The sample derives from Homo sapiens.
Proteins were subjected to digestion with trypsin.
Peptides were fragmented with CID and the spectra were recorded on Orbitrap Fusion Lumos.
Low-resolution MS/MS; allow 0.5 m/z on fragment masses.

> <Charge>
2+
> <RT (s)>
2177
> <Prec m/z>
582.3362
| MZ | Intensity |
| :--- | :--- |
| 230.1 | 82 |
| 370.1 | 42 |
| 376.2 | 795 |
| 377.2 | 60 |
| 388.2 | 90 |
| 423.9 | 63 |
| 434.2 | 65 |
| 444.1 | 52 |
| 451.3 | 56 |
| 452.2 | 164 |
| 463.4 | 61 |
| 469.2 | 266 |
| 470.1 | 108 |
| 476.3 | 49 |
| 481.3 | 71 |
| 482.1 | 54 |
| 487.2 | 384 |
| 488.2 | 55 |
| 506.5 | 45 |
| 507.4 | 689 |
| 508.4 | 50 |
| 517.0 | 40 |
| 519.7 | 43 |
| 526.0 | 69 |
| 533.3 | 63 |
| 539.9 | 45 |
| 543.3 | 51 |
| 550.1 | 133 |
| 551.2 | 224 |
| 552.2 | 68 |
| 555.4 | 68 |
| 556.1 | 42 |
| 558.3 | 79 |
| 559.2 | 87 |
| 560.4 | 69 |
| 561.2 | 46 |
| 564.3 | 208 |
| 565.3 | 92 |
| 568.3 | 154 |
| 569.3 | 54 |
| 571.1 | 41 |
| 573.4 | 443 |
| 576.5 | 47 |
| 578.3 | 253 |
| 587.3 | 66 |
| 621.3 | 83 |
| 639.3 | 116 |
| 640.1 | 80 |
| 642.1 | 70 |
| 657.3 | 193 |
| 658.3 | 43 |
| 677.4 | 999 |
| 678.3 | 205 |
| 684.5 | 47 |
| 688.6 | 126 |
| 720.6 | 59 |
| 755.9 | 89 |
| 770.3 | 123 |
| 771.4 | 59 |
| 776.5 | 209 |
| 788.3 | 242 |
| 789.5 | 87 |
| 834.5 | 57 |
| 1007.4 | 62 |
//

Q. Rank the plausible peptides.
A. TTGQVVAMK[TMT6plex] (0.99)

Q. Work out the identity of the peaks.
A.
mz,ion
376.2,y1
507.4,y2
578.3,y3
677.4,y4
776.5,y5
481.3,y7^2+
388.2,b4
487.2,b5
657.3,b7
788.3,b8
370.1,b4-H2O
469.2,b5-H2O
568.3,b6-H2O
639.3,b7-H2O
770.3,b8-H2O
558.3,a6
573.4,p-H2O^2+
377.2,y1 M+1
470.1,b5-H2O M+1
488.2,b5 M+1
508.4,y2 M+1
658.3,b7 M+1
678.3,y4 M+1
789.5,b8 M+1

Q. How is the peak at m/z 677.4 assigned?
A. m/z 677.4 is y4: the last 4 residues (VAMK), charge 1+.

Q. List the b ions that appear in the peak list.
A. b4, b5, b7 and b8.